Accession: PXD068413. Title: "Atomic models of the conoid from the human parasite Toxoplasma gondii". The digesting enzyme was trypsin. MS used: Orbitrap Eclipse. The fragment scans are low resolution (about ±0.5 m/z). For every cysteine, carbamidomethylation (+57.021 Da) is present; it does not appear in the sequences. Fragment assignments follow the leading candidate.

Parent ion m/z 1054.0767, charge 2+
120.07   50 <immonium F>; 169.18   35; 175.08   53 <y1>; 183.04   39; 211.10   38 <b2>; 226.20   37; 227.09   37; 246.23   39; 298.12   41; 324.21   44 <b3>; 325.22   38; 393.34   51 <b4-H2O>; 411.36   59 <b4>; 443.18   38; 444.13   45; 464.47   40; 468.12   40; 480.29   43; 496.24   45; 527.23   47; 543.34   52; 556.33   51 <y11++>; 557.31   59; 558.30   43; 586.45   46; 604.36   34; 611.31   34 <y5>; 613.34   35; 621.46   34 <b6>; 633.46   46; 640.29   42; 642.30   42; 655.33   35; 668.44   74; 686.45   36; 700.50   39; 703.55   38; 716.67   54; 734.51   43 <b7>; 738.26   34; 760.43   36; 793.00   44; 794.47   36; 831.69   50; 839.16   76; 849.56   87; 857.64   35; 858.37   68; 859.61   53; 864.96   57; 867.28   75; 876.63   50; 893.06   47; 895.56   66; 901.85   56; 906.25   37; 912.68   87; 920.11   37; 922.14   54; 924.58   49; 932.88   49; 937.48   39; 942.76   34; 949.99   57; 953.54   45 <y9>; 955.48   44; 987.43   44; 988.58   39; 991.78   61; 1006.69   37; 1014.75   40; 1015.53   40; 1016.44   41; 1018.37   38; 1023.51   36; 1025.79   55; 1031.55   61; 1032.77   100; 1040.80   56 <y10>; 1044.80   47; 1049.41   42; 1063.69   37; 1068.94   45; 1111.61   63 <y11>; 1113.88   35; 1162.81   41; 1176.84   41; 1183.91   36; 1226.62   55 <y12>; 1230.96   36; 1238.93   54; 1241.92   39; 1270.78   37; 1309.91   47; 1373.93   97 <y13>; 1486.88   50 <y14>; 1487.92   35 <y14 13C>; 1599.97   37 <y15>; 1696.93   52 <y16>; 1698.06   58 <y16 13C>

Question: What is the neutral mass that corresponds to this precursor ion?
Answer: 2106.139 Da, the result of (m/z minus 1.00728) times 2.

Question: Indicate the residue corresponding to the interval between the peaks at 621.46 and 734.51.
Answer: That is a gap of 113.05, so it matches leucine or isoleucine (L/I) (residue mass 113.08).

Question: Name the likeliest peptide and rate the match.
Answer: LPLSPLLFDASSSPAPLPER
P(correct): 99%